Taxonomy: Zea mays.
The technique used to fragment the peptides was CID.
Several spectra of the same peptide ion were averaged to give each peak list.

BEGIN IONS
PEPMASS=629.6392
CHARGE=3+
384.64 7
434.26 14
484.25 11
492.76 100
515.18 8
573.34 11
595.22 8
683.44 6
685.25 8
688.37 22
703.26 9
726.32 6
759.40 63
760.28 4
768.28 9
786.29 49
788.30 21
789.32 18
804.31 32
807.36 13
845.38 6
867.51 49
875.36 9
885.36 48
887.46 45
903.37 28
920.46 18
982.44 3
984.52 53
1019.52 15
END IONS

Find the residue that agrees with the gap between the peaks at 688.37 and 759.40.
That is a gap of 71.03, so it matches alanine (A) (residue mass 71.04).

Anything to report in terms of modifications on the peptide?
Modifications to report: none.

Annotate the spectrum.
573.34 = y4; 688.37 = y5 +D; 759.40 = y6 +A; 887.46 = y7 +Q; 984.52 = y8 +P; 492.76 = y8 2+; 515.18 = b4; 703.26 = b6 +TS; 804.31 = b7 +T; 903.37 = b8 +V; 484.25 = y8-NH3 2+; 685.25 = b6-H2O; 786.29 = b7-H2O; 885.36 = b8-H2O

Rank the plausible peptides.
1. DDHFTSTVPQADIVWR 0.99

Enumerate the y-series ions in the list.
y4, y5, y6, y7 and y8.